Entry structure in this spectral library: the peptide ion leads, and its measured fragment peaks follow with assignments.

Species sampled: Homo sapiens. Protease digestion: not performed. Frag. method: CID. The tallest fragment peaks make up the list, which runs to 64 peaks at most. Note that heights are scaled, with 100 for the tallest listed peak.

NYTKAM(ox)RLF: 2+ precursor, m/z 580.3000
mz=178.27; height=1 / mz=230.15; height=2 / mz=233.09; height=2 / mz=250.12; height=9; id=a2+ / mz=261.09; height=5; id=b2-NH3+ / mz=278.11; height=10; id=b2+ / mz=317.12; height=2 / mz=361.15; height=2; id=b3-H2O+ / mz=362.13; height=2; id=b3-NH3+ / mz=379.16; height=5; id=b3+ /
mz=391.22; height=3; id=y6++ / mz=400.74; height=1 / mz=409.75; height=3; id=y7-CH4SO++ / mz=432.71; height=2; id=b7-NH3++ / mz=432.74; height=3; id=y7-H2O++ / mz=435.27; height=3; id=y3+ / mz=441.22; height=3; id=b7++ / mz=441.75; height=16; id=y7++ / mz=465.76; height=1 / mz=472.22; height=2 /
mz=475.25; height=2 / mz=480.24; height=1 / mz=480.74; height=1 / mz=483.76; height=5 / mz=488.75; height=3; id=b8-H2O++ / mz=489.25; height=3; id=b4-H2O+ / mz=491.28; height=2; id=y8-CH4SO++ / mz=497.76; height=5; id=b8++ / mz=501.80; height=2 / mz=506.77; height=3 /
mz=510.28; height=2 / mz=514.27; height=1; id=y8-H2O++ / mz=518.27; height=2 / mz=518.31; height=6; id=y4-CH4SO+ / mz=519.27; height=2 / mz=523.28; height=5; id=y8++ / mz=530.78; height=3 / mz=534.79; height=1 / mz=539.29; height=6 / mz=539.79; height=27 /
mz=548.30; height=100; id=p-CH4SO++ / mz=549.83; height=3 / mz=554.27; height=2 / mz=560.28; height=2; id=b5-H2O+ / mz=561.27; height=1; id=b5-NH3+ / mz=562.29; height=2 / mz=562.78; height=9 / mz=572.29; height=2 / mz=582.31; height=2; id=y4+ / mz=589.34; height=8; id=y5-CH4SO+ /
mz=616.36; height=4 / mz=640.42; height=1 / mz=641.43; height=1 / mz=653.34; height=25; id=y5+ / mz=717.40; height=8 / mz=718.41; height=1 / mz=718.44; height=1 / mz=781.44; height=13; id=y6+ / mz=818.49; height=5; id=y7-CH4SO+ / mz=846.45; height=1 /
mz=882.49; height=17; id=y7+ / mz=890.46; height=1 / mz=959.53; height=1 / mz=984.58; height=2
Confidence: firm

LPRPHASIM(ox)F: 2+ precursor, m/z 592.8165
mz=178.27; height=2 / mz=231.10; height=3 / mz=231.11; height=2 / mz=249.12; height=7; id=y2-CH4SO+ / mz=261.13; height=2; id=int(IM(ox)) / mz=267.12; height=2 / mz=293.11; height=3 / mz=295.11; height=3; id=y2-H2O+ / mz=313.12; height=21; id=y2+ / mz=348.16; height=2; id=int(SIM(ox)) /
mz=349.23; height=5; id=b3-H2O+ / mz=355.07; height=14 / mz=367.24; height=8; id=b3+ / mz=371.21; height=3; id=b7-H2O++ / mz=380.22; height=4; id=b7++ / mz=413.76; height=2 / mz=419.20; height=3; id=int(ASIM(ox)) / mz=422.76; height=4 / mz=426.21; height=5; id=y3+ / mz=427.75; height=12; id=b8-H2O++ /
mz=436.76; height=11; id=b8++ / mz=444.73; height=4 / mz=453.73; height=5 / mz=466.74; height=2 / mz=469.27; height=2 / mz=478.28; height=18 / mz=487.28; height=3 / mz=487.75; height=3; id=y8++ / mz=493.28; height=3 / mz=496.28; height=2 /
mz=496.75; height=3 / mz=501.27; height=13; id=b9-H2O++ / mz=501.79; height=8 / mz=510.28; height=100; id=b9++ / mz=511.76; height=2 / mz=512.76; height=3 / mz=513.23; height=3; id=y4+ / mz=519.28; height=8 / mz=520.77; height=2 / mz=526.76; height=12 /
mz=535.76; height=2 / mz=536.27; height=9; id=y9++ / mz=551.81; height=12 / mz=560.82; height=63; id=p-CH4SO++ / mz=566.26; height=4; id=y5-H2O+ / mz=569.81; height=5 / mz=574.79; height=5 / mz=575.21; height=3 / mz=587.26; height=6 / mz=598.36; height=2 /
mz=601.36; height=16; id=b5+ / mz=672.39; height=21; id=b6+ / mz=675.29; height=4 / mz=741.41; height=4; id=b7-H2O+ / mz=759.43; height=10; id=b7+ / mz=772.48; height=8 / mz=790.44; height=5 / mz=814.84; height=3 / mz=818.39; height=12; id=y7+ / mz=844.51; height=3; id=a8+ /
mz=854.50; height=2; id=b8-H2O+ / mz=855.51; height=3 / mz=872.51; height=43; id=b8+ / mz=974.49; height=2; id=y8+
Confidence: firm

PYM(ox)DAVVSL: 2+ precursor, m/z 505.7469
mz=151.04; height=5 / mz=157.13; height=6 / mz=166.09; height=16 / mz=178.27; height=6 / mz=185.13; height=8 / mz=187.11; height=8 / mz=219.13; height=21; id=y2+ / mz=235.14; height=5 / mz=237.12; height=11 / mz=242.15; height=4 /
mz=243.13; height=4 / mz=260.16; height=5 / mz=263.14; height=5 / mz=268.16; height=6 / mz=299.06; height=3 / mz=299.17; height=12 / mz=300.19; height=3; id=y3-H2O+ / mz=301.06; height=4 / mz=318.20; height=45; id=y3+ / mz=338.23; height=6 /
mz=341.22; height=4 / mz=387.22; height=15 / mz=413.26; height=16 / mz=422.74; height=100 / mz=425.78; height=4 / mz=431.26; height=5 / mz=433.25; height=11 / mz=439.78; height=48 / mz=440.20; height=10 / mz=448.76; height=10 /
mz=449.72; height=9 / mz=460.31; height=4 / mz=471.18; height=7 / mz=471.22; height=7 / mz=473.25; height=4 / mz=473.75; height=4; id=p-CH4SO++ / mz=474.25; height=6 / mz=477.26; height=5 / mz=483.76; height=25 / mz=487.24; height=9 /
mz=487.35; height=4 / mz=487.73; height=19 / mz=489.05; height=3 / mz=490.06; height=4 / mz=499.30; height=5 / mz=499.63; height=5 / mz=577.30; height=10 / mz=594.22; height=4; id=b5+ / mz=638.39; height=4 / mz=671.31; height=4 /
mz=693.29; height=82; id=b6+ / mz=702.39; height=5 / mz=711.48; height=25 / mz=724.33; height=14 / mz=735.40; height=5 / mz=747.38; height=13 / mz=750.49; height=13 / mz=773.43; height=25 / mz=792.36; height=48; id=b7+ / mz=825.52; height=32 /
mz=844.47; height=38 / mz=878.55; height=13 / mz=879.39; height=11; id=b8+ / mz=898.44; height=7
Confidence: firm

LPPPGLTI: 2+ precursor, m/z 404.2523
mz=132.10; height=19; id=y1+ / mz=151.03; height=3 / mz=169.09; height=5 / mz=178.27; height=3 / mz=183.15; height=12; id=a2+ / mz=185.08; height=2 / mz=187.14; height=3 / mz=202.11; height=1 / mz=211.14; height=21; id=b2+ / mz=215.14; height=2; id=y2-H2O+ /
mz=233.15; height=47; id=y2+ / mz=241.12; height=3 / mz=250.15; height=3 / mz=281.14; height=2 / mz=290.18; height=3 / mz=299.15; height=2 / mz=308.20; height=9; id=b3+ / mz=309.13; height=2 / mz=309.17; height=2 / mz=315.70; height=1 /
mz=317.88; height=1 / mz=323.18; height=1 / mz=324.71; height=2 / mz=327.14; height=8 / mz=327.18; height=7 / mz=329.70; height=3 / mz=332.55; height=1 / mz=334.73; height=1 / mz=337.96; height=1 / mz=338.70; height=44 /
mz=341.16; height=3 / mz=348.21; height=6 / mz=351.14; height=3 / mz=351.18; height=5 / mz=351.20; height=1 / mz=361.04; height=6 / mz=361.24; height=8 / mz=361.44; height=2 / mz=369.15; height=25 / mz=369.19; height=38 /
mz=372.24; height=3 / mz=381.25; height=3 / mz=383.52; height=2 / mz=385.24; height=3; id=y4-H2O+ / mz=386.19; height=4 / mz=386.24; height=51 / mz=387.13; height=2 / mz=387.16; height=34 / mz=387.20; height=46 / mz=387.24; height=4; id=b4-H2O+ /
mz=462.27; height=2; id=b5+ / mz=479.31; height=2 / mz=500.31; height=11; id=y5+ / mz=516.99; height=3 / mz=517.32; height=3 / mz=575.35; height=64; id=b6+ / mz=576.87; height=1 / mz=579.35; height=64; id=y6-H2O+ / mz=579.40; height=1 / mz=597.36; height=2; id=y6+ /
mz=598.37; height=1 / mz=658.39; height=9; id=b7-H2O+ / mz=676.40; height=100; id=b7+
Confidence: good

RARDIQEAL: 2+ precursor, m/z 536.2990
mz=242.15; height=12 / mz=250.14; height=13; id=b4++ / mz=254.16; height=6 / mz=281.05; height=38 / mz=299.06; height=52 / mz=314.17; height=5; id=y3-H2O+ / mz=326.23; height=19 / mz=332.18; height=7; id=y3+ / mz=342.22; height=6 / mz=350.17; height=25 /
mz=352.24; height=11 / mz=362.20; height=6; id=b6-NH3++ / mz=368.25; height=14 / mz=370.71; height=8; id=b6++ / mz=371.19; height=12; id=int(IQE) / mz=384.25; height=6; id=b3+ / mz=385.23; height=7 / mz=394.27; height=8 / mz=401.27; height=7 / mz=402.26; height=9 /
mz=411.24; height=6 / mz=421.23; height=10 / mz=424.08; height=6 / mz=426.72; height=14; id=b7-NH3++ / mz=435.23; height=51; id=b7++ / mz=442.23; height=23; id=y4-H2O+ / mz=449.78; height=6 / mz=454.24; height=5 / mz=457.25; height=5 / mz=460.24; height=5; id=y4+ /
mz=462.24; height=9; id=b8-NH3++ / mz=463.25; height=11 / mz=470.75; height=24; id=b8++ / mz=471.25; height=13 / mz=474.47; height=5 / mz=477.29; height=10 / mz=479.29; height=6 / mz=479.76; height=70 / mz=480.97; height=11 / mz=482.25; height=10; id=b4-NH3+ /
mz=492.75; height=10 / mz=499.27; height=53; id=b4+ / mz=503.11; height=84 / mz=508.26; height=5 / mz=512.48; height=5 / mz=514.77; height=7 / mz=518.77; height=7 / mz=519.14; height=100 / mz=521.49; height=16 / mz=548.27; height=14 /
mz=571.25; height=8 / mz=573.32; height=25; id=y5+ / mz=595.33; height=7; id=b5-NH3+ / mz=646.96; height=5 / mz=652.97; height=32 / mz=653.30; height=5 / mz=706.36; height=6 / mz=723.39; height=10; id=b6-NH3+ / mz=852.43; height=7; id=b7-NH3+ / mz=856.53; height=9 /
mz=915.48; height=5; id=y8+ / mz=916.45; height=5 / mz=1012.54; height=7 / mz=1013.52; height=7
Confidence: firm